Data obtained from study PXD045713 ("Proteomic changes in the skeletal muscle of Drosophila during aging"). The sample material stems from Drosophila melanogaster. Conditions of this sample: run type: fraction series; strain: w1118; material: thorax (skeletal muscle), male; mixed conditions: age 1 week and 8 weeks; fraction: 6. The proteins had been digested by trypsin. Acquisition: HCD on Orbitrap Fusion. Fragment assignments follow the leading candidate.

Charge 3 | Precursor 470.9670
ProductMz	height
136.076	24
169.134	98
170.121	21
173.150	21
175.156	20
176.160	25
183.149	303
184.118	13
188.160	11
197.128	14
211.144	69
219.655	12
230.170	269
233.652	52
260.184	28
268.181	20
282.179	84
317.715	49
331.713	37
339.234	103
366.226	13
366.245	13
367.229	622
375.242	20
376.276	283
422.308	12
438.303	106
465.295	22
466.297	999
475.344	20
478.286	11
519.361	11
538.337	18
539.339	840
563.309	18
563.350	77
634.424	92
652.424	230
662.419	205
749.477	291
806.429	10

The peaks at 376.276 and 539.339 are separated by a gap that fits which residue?
Delta = 163.063; match: tyrosine (Y) (residue mass 163.063).

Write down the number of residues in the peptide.
8 residues in total.

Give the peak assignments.
376.276 → y1
539.339 → y2
652.424 → y3
749.477 → y4
375.242 → y4++
367.229 → b1
184.118 → b1++
466.297 → b2
233.652 → b2++
563.350 → b3
282.179 → b3++
662.419 → b4
331.713 → b4++
339.234 → a1
438.303 → a2
634.424 → a4
465.295 → precursor-NH3+++
169.134 → VP-CO internal
183.149 → PI-CO internal
197.128 → VP internal
211.144 → PI internal
136.076 → Imm-Y
230.170 → tag ion

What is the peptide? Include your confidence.
(+229.16)-HVPVPIYK(+229.16)
Posterior probability: 0.99

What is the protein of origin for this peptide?
MIP13653p (Dmel\CG14752, A1Z7G2), residues 57 to 64.